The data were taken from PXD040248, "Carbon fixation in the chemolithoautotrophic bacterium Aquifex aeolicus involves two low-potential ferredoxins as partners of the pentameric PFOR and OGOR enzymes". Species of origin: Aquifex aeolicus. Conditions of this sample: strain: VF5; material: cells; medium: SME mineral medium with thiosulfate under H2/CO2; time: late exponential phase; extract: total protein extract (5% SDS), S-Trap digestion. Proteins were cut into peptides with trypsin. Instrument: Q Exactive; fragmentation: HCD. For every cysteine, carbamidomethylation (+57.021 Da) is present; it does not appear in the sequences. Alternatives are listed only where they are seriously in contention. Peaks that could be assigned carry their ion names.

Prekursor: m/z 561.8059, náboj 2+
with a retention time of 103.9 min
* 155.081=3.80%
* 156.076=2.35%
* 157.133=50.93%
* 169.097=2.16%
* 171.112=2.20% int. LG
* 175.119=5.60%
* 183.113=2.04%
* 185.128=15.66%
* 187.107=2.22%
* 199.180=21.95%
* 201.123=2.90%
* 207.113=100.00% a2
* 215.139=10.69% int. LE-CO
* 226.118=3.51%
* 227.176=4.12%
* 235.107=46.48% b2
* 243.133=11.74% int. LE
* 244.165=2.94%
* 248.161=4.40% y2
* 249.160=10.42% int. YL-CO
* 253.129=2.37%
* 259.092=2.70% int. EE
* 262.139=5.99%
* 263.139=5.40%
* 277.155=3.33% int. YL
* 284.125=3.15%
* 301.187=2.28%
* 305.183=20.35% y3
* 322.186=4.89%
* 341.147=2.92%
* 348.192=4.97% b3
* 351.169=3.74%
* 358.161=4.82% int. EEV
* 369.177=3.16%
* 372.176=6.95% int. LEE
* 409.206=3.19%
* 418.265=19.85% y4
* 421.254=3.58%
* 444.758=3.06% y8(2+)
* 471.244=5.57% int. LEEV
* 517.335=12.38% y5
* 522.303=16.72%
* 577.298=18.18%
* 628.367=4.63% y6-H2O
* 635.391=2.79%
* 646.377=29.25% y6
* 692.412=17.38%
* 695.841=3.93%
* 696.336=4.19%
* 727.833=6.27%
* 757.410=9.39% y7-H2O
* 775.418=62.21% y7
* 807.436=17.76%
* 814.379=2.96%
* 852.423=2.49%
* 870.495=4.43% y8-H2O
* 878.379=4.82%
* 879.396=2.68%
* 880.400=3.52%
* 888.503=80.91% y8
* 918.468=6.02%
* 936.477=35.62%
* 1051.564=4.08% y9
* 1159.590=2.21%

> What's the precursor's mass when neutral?
That works out to 1121.597 Da: (m/z − 1.00728) × 2.

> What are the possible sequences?
AYLEEVLGTK, 0.99

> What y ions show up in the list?
y2, y3, y4, y5, y6, y7, y8 and y9.